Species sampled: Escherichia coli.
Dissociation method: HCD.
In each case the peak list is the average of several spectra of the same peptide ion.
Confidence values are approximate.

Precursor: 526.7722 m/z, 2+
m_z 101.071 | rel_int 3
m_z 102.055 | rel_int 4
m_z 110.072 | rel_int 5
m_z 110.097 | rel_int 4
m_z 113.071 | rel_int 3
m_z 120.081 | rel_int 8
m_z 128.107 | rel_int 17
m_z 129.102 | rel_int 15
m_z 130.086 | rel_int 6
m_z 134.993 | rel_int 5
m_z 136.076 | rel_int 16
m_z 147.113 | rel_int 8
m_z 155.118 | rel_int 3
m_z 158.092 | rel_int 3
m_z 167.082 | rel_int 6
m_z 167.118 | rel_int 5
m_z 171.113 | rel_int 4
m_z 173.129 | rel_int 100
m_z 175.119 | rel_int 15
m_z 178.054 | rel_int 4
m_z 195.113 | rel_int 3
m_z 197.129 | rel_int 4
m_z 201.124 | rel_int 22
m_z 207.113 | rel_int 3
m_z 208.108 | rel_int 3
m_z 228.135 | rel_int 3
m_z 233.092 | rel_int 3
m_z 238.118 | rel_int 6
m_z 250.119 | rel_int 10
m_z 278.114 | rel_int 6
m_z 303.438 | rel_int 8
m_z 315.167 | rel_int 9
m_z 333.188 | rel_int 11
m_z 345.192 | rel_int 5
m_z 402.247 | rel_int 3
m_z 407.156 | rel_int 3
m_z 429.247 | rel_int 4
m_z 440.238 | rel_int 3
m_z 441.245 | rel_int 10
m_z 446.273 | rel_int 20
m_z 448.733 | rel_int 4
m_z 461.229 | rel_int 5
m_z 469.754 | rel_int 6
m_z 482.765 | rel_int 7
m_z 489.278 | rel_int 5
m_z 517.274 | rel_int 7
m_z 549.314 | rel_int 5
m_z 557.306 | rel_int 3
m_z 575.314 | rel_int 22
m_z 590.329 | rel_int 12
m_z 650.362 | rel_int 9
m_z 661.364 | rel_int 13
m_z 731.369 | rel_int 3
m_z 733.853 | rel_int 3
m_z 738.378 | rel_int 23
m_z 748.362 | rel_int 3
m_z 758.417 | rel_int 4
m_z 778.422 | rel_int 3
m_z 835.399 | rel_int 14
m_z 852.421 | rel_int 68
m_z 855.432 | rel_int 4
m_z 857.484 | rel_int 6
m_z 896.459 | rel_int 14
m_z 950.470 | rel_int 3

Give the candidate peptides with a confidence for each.
SINYELGTR, 99%

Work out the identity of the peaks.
[(102.055, "E immonium"), (136.076, "Y immonium"), (158.092, "y(1)-NH3+"), (171.113, "internal LG"), (173.129, "a(2)+"), (175.119, "y(1)+"), (201.124, "b(2)+"), (228.135, "internal IN"), (250.119, "internal NY-CO"), (278.114, "internal NY"), (315.167, "b(3)+"), (333.188, "y(3)+"), (407.156, "internal NYE"), (429.247, "y(4)-NH3+"), (446.273, "y(4)+"), (557.306, "y(5)-H2O+"), (575.314, "y(5)+"), (738.378, "y(6)+"), (835.399, "y(7)-NH3+"), (852.421, "y(7)+")]